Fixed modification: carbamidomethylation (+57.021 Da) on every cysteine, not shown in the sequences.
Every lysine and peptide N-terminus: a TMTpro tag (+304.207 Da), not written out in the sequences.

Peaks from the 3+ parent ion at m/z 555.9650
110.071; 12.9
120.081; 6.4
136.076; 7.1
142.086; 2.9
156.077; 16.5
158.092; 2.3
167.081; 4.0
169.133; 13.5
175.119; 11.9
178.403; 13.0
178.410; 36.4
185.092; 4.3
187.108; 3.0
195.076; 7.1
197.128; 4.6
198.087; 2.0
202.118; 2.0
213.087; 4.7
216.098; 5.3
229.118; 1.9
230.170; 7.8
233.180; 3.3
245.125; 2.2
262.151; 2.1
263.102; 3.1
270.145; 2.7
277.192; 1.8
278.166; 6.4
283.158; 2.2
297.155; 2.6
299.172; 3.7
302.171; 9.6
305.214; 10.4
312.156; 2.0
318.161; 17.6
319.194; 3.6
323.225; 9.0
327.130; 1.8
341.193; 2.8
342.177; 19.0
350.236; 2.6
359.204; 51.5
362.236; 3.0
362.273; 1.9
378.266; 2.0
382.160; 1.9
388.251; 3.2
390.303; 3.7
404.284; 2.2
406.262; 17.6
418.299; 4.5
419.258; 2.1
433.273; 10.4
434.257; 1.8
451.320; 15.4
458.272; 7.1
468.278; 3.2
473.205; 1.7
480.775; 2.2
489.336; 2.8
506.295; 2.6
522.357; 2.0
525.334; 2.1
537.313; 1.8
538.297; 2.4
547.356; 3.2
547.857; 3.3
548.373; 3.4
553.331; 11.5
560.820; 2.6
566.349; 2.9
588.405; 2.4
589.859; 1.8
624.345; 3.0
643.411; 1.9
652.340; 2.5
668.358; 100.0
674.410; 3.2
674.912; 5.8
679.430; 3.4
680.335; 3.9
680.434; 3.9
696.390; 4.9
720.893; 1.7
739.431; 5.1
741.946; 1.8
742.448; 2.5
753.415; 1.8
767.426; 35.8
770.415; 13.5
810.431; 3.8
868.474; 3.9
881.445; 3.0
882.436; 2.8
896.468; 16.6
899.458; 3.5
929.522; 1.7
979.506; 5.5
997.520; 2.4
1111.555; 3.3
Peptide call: TFDVETNPVPSR
How sure: 99%
Next best: nothing close
Modifications: only the fixed ones; Calculated mass: 1664.8694 Da; Matched intensity: 57%; Backbone bonds with an ion: 11 of 11; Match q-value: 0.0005; Protein: Zinc finger protein 12 (ZNF12, P17014); Residues: 120-131; Protein's organism: Homo sapiens; Order taken from the database: none
Peaks accounted for: 120.081: imm F, 158.092: y1-NH3, 167.081: internal PS-H2O, 169.133: internal PV-CO, 175.119: y1, 185.092: internal PS, 197.128: internal PV, 198.087: internal TN-H2O, 216.098: internal TN, 229.118: internal VE, 245.125: y2-NH3, 262.151: y2, 263.102: internal FD, 278.166: y5++, 305.214: cleaved tag, 341.193: y3-H2O, 342.177: y3-NH3, 359.204: y3, 378.266: a1, 406.262: b1, 458.272: y4, 525.334: a2, 537.313: y5-H2O, 538.297: y5-NH3, 553.331: b2, 652.340: y6-NH3, 668.358: b3, 739.431: a4, 767.426: b4, 770.415: y7, 868.474: a5, 881.445: y8-H2O, 882.436: y8-NH3, 896.468: b5, 899.458: y8, 979.506: b6-H2O, 997.520: b6, 1111.555: b7

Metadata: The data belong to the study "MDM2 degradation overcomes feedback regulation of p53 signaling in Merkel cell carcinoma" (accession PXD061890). Species of origin: Homo sapiens. The enzyme used for digestion was trypsin. Note that the data were acquired on Orbitrap Fusion Lumos with HCD fragmentation.